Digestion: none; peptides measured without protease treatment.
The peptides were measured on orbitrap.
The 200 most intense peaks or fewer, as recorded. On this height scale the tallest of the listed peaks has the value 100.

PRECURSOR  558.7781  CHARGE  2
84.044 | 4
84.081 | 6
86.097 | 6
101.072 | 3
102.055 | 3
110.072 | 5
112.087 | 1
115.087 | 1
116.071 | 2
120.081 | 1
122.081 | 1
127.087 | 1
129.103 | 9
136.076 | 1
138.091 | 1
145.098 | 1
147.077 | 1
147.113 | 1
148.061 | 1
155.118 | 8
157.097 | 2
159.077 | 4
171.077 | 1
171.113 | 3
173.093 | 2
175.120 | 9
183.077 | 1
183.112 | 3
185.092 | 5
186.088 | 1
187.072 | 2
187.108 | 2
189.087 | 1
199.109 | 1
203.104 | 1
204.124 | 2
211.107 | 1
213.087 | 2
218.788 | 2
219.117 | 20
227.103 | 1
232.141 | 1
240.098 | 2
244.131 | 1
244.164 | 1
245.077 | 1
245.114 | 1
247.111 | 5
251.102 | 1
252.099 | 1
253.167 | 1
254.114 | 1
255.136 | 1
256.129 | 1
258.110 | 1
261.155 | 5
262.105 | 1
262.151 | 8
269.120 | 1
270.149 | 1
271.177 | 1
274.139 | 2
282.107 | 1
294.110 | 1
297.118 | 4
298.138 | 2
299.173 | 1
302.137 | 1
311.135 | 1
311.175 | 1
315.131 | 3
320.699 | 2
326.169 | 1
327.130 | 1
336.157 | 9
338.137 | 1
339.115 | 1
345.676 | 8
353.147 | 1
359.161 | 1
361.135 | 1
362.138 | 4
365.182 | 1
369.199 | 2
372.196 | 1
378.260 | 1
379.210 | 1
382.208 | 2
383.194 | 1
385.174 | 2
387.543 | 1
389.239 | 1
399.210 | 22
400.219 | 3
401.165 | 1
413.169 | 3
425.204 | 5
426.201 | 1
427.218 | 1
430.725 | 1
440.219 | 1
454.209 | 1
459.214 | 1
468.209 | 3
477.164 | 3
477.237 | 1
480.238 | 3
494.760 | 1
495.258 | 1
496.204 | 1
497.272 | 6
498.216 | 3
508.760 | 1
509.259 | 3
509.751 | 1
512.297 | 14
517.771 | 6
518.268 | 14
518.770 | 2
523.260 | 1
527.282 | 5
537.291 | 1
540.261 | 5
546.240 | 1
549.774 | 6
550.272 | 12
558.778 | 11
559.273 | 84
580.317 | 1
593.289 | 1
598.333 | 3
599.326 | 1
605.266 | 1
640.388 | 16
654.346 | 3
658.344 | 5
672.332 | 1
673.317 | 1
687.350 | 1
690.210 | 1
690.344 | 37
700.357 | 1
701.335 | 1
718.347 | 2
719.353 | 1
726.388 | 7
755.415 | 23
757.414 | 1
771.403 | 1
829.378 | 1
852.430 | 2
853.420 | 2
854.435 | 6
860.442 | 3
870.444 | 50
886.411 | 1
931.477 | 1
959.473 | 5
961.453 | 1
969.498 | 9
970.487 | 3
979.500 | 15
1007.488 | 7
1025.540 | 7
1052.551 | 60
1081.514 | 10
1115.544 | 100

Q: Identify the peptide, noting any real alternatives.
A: M(+15.99)VDDKIHSR, probability 99%

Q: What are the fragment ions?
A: imm. K-17 at 84.081, imm. L/I at 86.097, imm. H at 110.072, imm. R-17 at 112.087, y1 at 175.120, b2-64 at 183.112, a2 at 219.117, b2 at 247.111, y2 at 262.151, b3-64 at 298.138, y5^2 at 320.699, b3 at 362.138, y3 at 399.210, b4-64 at 413.169, y7-17^2 at 427.218, b4 at 477.164, y4 at 512.297, p-18^2 at 549.774, p^2 at 558.778, b5 at 605.266, y5 at 640.388, b6-64 at 654.346, b6 at 718.347, b6 isotope at 719.353, y6 at 755.415, y7-18 at 852.430, y7-17 at 853.420, y7 at 870.444, y8 at 969.498